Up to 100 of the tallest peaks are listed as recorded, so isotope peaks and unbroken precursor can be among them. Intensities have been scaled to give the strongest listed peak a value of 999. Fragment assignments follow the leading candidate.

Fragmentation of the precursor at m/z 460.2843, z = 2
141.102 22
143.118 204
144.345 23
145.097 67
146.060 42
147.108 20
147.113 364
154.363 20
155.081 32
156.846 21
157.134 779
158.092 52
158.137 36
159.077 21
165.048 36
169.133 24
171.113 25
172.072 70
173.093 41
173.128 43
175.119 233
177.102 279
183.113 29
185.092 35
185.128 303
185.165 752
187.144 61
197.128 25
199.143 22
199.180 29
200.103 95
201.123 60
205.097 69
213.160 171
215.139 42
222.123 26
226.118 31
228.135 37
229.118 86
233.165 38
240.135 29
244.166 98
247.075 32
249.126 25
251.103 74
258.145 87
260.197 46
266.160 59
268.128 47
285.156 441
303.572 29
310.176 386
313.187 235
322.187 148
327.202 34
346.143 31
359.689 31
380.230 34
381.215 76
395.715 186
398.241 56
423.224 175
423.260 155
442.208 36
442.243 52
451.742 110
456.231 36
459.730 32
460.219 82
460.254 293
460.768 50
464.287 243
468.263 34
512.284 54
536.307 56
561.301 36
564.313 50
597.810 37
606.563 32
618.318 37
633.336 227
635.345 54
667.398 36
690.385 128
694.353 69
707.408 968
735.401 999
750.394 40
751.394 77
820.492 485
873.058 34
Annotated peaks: 147.113 [y1 +K], 310.176 [y2 +Y], 423.260 [y3 +L], 707.408 [y6 +NGL], 820.492 [y7 +L], 213.160 [b2 +VL], 327.202 [b3 +N], 690.385 [y6-NH3], 185.165 [a2], 285.156 [int(LNG)], 398.241 [int(LNGL)]
Plausible peptides:
#1 VLNGLLYK (confidence 98%)
Modified residues: none | Calculated monoisotopic mass: 918.5539 Da | Precursor error: +0.2 ppm | Explained intensity: 35% | Source protein: Putative ribosome-binding factor A, mitochondrial (Rbfa, Q6P3B9) | Residues: 97-104 | Observed mass: 918.554 Da

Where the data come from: The sample was taken from Mus musculus. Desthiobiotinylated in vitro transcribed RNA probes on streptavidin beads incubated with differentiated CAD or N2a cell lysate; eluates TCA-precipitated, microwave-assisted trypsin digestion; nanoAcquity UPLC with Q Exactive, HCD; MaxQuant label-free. The peptides result from digestion with trypsin. Acquisition was done on Q Exactive HF. The peak lists were processed by MaxQuant, which moves fragments of known charge to their 1+ m/z.